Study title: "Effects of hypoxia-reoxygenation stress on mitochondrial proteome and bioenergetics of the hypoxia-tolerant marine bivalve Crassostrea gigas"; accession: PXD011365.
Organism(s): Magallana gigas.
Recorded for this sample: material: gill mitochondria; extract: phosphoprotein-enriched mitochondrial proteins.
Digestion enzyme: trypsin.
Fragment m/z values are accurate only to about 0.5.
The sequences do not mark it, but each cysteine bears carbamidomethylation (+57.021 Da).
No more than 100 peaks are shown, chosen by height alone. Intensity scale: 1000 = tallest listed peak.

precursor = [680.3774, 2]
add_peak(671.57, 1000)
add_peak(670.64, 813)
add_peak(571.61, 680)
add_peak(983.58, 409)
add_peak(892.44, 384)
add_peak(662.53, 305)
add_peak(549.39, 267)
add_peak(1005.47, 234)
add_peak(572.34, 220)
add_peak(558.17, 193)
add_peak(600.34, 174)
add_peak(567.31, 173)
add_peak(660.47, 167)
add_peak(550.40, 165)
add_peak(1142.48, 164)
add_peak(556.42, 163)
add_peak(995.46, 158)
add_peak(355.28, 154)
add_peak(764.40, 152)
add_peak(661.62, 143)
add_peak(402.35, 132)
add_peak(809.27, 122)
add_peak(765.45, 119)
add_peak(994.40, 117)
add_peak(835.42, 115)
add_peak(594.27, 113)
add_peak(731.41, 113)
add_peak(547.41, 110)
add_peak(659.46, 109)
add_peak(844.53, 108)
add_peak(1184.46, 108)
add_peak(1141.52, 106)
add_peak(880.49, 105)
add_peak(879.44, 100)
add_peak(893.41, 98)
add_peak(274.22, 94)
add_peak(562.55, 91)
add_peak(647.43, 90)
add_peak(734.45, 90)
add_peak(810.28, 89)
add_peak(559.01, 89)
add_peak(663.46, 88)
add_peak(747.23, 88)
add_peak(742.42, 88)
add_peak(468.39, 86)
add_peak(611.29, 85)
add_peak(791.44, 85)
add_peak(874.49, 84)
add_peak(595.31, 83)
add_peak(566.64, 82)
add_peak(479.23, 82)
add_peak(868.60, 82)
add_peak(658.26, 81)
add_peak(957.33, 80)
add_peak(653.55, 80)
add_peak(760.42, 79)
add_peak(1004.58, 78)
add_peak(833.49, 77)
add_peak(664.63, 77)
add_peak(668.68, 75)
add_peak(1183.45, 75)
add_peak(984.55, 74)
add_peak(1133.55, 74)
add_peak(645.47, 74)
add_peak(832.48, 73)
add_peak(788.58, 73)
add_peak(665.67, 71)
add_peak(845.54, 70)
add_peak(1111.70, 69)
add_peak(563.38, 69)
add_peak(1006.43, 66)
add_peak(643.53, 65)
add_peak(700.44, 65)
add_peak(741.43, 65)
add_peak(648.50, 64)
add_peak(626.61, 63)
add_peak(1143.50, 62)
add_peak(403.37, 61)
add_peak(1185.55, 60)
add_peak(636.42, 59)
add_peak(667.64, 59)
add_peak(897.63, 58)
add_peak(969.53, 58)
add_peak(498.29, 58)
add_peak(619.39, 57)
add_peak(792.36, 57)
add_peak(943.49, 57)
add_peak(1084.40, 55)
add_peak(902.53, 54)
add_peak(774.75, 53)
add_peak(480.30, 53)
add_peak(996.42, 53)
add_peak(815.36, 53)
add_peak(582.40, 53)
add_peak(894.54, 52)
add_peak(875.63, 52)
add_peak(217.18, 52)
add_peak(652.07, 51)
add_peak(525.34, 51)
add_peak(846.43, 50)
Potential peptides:
1. ILQLGTDTTEIR [99%]
Mods: none; Molecular formula: C58H102N16O21; Precursor mass error: -0.2 ppm; Intensity explained: 23%; Measured neutral mass: 1358.740 Da; Order not shown by the fragments: E10-R12
Annotated peaks:
y5 619.39
y6 734.45
y7 835.42
y8 892.44
y9 1005.47
y10 1133.55
y10^2 567.31
b3 355.28
b4 468.39
b5 525.34
b7 741.43
b9 943.49
y8-H2O 874.49
p-H2O^2 671.57
y8-H2O M+1 875.63
y8 M+1 893.41
y9 M+1 1006.43